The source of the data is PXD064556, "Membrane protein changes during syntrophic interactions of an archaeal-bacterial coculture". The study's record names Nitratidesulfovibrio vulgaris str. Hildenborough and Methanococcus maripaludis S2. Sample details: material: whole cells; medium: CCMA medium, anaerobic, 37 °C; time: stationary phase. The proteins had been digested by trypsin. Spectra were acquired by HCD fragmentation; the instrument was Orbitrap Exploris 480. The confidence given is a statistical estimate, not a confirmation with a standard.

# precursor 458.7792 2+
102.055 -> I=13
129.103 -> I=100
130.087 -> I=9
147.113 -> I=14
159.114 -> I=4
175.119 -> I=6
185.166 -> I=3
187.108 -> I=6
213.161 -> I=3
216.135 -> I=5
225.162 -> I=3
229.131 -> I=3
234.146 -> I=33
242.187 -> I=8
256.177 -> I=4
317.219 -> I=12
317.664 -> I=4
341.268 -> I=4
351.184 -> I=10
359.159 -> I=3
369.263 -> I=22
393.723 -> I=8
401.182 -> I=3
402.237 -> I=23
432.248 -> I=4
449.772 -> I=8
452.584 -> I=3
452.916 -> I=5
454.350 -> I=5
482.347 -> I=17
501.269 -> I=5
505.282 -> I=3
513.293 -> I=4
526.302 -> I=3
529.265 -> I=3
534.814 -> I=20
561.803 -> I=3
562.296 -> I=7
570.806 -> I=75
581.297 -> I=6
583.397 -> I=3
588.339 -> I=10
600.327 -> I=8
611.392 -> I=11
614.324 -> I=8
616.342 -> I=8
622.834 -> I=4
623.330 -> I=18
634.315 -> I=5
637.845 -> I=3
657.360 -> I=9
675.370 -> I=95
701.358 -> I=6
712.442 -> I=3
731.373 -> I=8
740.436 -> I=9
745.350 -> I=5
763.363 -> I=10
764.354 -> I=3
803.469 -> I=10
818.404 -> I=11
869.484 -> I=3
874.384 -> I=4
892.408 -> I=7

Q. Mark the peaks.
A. 129.103 (y1-H2O) | 130.087 (y1-NH3) | 147.113 (y1) | 225.162 (b2-NH3) | 242.187 (b2) | 317.219 (y3) | 393.723 (y8-NH3 2+) | 402.237 (y8 2+) | 432.248 (y4) | 449.772 (precursor-H2O 2+) | 588.339 (y6) | 657.360 (b7) | 675.370 (y7) | 803.469 (y8)

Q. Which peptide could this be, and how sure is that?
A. LKSGVDGLK (firm, 99%)
Likely co-fragmented peptide: VSDGVGVER [z=2] - 175.119 (y1) | 187.108 (b2) | 359.159 (b4) | 616.342 (y6) | 731.373 (y7) | 818.404 (y8)